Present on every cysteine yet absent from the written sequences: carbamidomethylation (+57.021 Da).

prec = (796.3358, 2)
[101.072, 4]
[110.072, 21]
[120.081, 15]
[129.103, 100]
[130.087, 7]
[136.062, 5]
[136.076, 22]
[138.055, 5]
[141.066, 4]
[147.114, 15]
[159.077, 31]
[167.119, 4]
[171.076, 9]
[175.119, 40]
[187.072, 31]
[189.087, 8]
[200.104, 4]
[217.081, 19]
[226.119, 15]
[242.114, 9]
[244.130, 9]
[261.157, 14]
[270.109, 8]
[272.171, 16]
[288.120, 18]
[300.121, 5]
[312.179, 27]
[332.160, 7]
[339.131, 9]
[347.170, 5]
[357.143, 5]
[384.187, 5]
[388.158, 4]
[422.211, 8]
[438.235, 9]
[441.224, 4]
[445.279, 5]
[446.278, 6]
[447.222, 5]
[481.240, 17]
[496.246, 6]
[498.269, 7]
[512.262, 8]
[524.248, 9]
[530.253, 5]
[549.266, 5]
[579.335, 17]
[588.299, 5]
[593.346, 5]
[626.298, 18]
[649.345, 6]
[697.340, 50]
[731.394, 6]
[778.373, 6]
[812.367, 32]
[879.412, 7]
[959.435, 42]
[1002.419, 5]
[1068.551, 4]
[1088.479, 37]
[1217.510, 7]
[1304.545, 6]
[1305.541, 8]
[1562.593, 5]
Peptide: DATSEEFDANAEHR 0.99
Mods: none
Molecular formula: C64H94N20O28
Calculated mass: 1590.6546 Da
Precursor error: +1.5 ppm
Matched intensity: 51%
Protein: CTP synthase (pyr-7, Q7RZV2)
Measured neutral mass: 1590.657 Da
Order not fixed by the main ion series: D1-A2, S4-E5
Peak identities: 175.119 (y1) | 312.179 (y2) | 441.224 (y3) | 512.262 (y4) | 626.298 (y5) | 697.340 (y6) | 812.367 (y7) | 959.435 (y8) | 1088.479 (y9) | 1304.545 (y11) | 187.072 (b2) | 288.120 (b3) | 270.109 (b3-18) | 357.143 (b4-18) | 159.077 (a2) | 171.076 (int. TS-18) | 189.087 (int. TS) | 217.081 (int. SE) | 110.072 (imm. H) | 120.081 (imm. F) | 1305.541 (y11+i)

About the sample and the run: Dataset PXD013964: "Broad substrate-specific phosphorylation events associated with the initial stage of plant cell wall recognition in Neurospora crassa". The sample was obtained from Neurospora crassa. Conditions of this sample: strain: FGSC 2489; genotype: wild type; medium: Vogel's salts, pre-grown on 2% sucrose; treatment: D-xylose; dose: 2 mM; time: 2 minute. Enzymatic digestion was performed using trypsin. Note that the instrument was Q Exactive.